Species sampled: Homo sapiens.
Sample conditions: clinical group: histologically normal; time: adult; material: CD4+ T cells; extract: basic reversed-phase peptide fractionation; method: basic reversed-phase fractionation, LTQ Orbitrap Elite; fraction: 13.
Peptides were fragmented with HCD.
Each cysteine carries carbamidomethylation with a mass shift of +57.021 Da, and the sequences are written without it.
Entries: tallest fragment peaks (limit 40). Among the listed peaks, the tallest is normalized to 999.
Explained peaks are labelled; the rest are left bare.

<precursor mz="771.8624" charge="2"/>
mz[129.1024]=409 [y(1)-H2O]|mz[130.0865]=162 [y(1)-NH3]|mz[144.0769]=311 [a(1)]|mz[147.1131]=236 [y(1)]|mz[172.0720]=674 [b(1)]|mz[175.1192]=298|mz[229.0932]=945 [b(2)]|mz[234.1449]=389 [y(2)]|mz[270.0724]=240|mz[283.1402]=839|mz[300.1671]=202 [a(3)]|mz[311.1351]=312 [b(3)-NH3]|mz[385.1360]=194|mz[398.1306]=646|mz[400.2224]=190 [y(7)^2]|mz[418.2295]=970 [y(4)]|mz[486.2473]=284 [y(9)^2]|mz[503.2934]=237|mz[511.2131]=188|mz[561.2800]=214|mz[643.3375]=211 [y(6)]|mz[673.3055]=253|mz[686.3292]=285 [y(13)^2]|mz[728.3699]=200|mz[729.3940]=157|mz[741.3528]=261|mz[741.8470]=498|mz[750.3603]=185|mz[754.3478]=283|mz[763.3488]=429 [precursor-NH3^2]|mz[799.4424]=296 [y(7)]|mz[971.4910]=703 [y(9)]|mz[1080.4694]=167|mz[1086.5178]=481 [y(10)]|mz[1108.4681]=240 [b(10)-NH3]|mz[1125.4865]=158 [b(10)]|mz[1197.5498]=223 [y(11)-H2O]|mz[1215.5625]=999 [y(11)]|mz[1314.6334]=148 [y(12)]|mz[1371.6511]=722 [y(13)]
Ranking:
  [+43.0058]-QGVEDGDRPQPSSK | 0.99
Modifications: carbamylation on the N-terminus
Calculated monoisotopic mass: 1541.7070 Da
Precursor mass error: +2.1 ppm
Share of listed intensity explained: 67%
Protein match: Corrinoid adenosyltransferase MMAB (MMAB, Q96EY8)
Location: 38-51
Order taken from the database: G6-D7, P9-Q10, P11-S12